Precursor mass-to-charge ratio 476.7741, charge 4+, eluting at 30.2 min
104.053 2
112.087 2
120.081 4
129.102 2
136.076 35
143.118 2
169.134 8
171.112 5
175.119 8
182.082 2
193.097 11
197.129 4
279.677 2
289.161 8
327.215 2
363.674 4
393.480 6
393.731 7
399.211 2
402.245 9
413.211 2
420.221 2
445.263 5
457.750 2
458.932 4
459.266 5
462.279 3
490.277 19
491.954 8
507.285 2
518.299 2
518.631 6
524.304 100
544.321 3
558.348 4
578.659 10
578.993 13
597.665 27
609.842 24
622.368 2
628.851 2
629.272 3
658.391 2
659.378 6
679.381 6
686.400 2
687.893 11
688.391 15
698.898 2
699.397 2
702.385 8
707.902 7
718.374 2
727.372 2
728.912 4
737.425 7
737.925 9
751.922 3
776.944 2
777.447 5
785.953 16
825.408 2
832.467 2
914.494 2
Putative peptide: unidentified

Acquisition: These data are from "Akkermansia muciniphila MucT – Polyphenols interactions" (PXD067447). Species of origin: Akkermansia muciniphila ATCC BAA-835. Experimental condition: strain: MucT (ATCC BAA-835); material: cells; medium: basal medium; treatment: vehicle control; time: 21 h. Protease used: trypsin. Spectra were acquired by HCD fragmentation; the instrument was Orbitrap Exploris 480.